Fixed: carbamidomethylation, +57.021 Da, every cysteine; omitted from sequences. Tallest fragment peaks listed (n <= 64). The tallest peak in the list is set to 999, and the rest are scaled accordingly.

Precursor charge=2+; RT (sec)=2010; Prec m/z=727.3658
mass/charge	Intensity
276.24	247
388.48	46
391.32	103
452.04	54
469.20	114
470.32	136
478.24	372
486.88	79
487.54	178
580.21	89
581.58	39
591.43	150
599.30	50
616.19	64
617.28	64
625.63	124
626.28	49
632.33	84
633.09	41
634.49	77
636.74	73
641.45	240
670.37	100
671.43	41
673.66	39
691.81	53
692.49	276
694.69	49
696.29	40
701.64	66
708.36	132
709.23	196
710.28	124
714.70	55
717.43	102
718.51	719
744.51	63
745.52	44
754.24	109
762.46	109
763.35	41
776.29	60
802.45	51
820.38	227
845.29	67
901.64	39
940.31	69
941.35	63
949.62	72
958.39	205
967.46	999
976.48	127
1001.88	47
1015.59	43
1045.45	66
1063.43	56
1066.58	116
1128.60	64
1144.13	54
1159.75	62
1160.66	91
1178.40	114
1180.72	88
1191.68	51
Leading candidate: TATNVFQTISDTR (very strong, 99%)
Formula: C61H100N18O23
Intensity explained: 64%
Backbone bonds with an ion: 10 of 12
Protein: Flagellar hook-associated protein 1 (flgK, A0A5D0WP00)
Species: Acetobacterium wieringae
Order taken from the database: T1-A2, T12-R13
Identified fragments: 967.46 -> y8, 718.51 -> parent-H2O++, 478.24 -> y4, 692.49 -> y6, 276.24 -> y2, 641.45 -> y11++, 820.38 -> y7, 487.54 -> b5, 591.43 -> y5, 470.32 -> b5-NH3, 976.48 -> b9, 1066.58 -> y9, 1178.40 -> b11, 469.20 -> b5-H2O, 762.46 -> b7, 391.32 -> y3, 1160.66 -> b11-H2O, 1180.72 -> y10, 634.49 -> b6, 949.62 -> y8-H2O, 1045.45 -> b10-H2O, 617.28 -> b6-NH3, 744.51 -> b7-H2O, 1063.43 -> b10, 802.45 -> y7-H2O, 763.35 -> b7 isotope

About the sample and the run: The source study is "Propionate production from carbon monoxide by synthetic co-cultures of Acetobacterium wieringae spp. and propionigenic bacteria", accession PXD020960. Species in the dataset: Acetobacterium wieringae and Anaerotignum neopropionicum DSM 3847. Sample details: strain: Acetobacterium wieringae strain JM + Anaerotignum neopropionicum DSM 3847; material: cell pellet; treatment: carbon monoxide with 20 mM acetate; medium: basal medium with 1 mM formate, 0.1 g/L yeast extract, 20 mM acetate, CO/N2/CO2 (50:30:20) headspace; time: day 15; extract: SDS lysate, in-gel trypsin digest; fraction: gel slice 2. Protein cleavage by trypsin. Fragmentation: CID; instrument: LTQ Orbitrap. Fragment masses are of low resolution, good to about 0.5 m/z.